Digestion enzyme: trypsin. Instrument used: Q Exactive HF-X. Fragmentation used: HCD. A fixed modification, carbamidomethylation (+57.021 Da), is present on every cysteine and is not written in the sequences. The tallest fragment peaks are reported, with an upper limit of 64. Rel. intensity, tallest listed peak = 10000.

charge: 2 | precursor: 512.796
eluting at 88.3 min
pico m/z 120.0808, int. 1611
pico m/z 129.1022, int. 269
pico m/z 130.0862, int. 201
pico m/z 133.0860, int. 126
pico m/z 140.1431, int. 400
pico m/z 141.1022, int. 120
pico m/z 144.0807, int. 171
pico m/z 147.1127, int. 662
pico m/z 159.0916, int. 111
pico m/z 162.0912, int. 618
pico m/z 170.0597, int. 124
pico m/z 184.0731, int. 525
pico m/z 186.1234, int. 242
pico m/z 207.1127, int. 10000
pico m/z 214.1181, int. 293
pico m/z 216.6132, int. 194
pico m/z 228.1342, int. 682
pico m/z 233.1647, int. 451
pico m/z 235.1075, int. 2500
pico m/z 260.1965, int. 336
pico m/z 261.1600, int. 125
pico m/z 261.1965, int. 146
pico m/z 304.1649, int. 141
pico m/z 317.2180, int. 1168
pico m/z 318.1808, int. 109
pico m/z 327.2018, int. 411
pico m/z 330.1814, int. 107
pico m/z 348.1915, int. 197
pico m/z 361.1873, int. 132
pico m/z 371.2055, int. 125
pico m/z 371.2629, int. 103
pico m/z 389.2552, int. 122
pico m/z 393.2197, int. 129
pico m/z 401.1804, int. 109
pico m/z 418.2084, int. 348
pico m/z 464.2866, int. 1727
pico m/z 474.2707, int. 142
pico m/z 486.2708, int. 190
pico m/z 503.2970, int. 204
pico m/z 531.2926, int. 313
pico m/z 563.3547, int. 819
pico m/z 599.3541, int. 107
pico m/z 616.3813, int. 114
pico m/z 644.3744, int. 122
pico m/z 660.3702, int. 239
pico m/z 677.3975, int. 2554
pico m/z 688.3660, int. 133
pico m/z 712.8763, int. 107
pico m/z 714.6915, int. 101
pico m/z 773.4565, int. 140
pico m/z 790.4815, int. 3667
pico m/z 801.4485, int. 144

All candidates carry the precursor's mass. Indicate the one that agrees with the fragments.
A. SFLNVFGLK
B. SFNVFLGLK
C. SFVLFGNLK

A

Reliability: 0.99
Assignments: 120.0808 is imm(F), 129.1022 is y1-H2O, 130.0862 is y1-NH3, 147.1127 is y1, 186.1234 is int NV-CO, 207.1127 is a2, 214.1181 is int NV, 228.1342 is int LN, 233.1647 is int FL-CO, 235.1075 is b2, 260.1965 is y2, 261.1600 is int FL, 304.1649 is int VFG, 317.2180 is y3, 318.1808 is int FGL, 327.2018 is int LNV, 330.1814 is b3-H2O, 348.1915 is b3, 361.1873 is int NVF, 418.2084 is int NVFG, 464.2866 is y4, 474.2707 is int FLNV, 563.3547 is y5, 660.3702 is y6-NH3, 677.3975 is y6, 773.4565 is y7-NH3, 790.4815 is y7